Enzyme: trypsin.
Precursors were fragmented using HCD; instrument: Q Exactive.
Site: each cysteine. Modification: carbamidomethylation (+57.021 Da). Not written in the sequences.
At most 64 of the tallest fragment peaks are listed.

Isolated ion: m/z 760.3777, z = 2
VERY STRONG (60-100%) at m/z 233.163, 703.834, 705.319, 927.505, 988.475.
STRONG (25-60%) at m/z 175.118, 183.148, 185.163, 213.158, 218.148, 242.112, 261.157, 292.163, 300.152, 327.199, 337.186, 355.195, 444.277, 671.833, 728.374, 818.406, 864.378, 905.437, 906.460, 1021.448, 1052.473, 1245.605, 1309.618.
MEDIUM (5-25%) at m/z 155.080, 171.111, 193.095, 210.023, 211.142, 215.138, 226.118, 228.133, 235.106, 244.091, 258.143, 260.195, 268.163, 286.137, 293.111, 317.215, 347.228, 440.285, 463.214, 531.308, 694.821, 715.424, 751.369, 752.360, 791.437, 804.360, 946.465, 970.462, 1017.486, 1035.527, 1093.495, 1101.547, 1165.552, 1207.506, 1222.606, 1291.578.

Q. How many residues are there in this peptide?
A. Peptide length = 16 residues.

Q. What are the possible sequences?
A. LPGSIM(+15.99)SLSNTGGGGR, probability 99%

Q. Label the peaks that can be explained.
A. y(1) (175.118); a(2) (183.148); b(2) (211.142); internal-PGS (242.112); internal-GSI (258.143); b(3) (268.163); a(4) (327.199); b(4)-H2O (337.186); b(4) (355.195); y(15)-CH4SO++ (671.833); y(15)-H2O++ (694.821); y(15)++ (703.834); y(8) (705.319); prec-CH4SO++ (728.374); prec-H2O++ (751.369); y(9) (818.406); y(10) (905.437); y(11)-CH4SO (988.475); y(11) (1052.473); y(12) (1165.552); y(14)-CH4SO (1245.605); y(14) (1309.618)

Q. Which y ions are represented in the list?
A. y1, y8, y9, y10, y11, y12, y14 and y15.

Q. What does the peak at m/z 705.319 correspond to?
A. At m/z 705.319: y(8), corresponding to the last 8 residues (SNTGGGGR), charge 1+.

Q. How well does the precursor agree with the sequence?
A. The calculated m/z comes out at 760.3803, for an error of -3.4 ppm.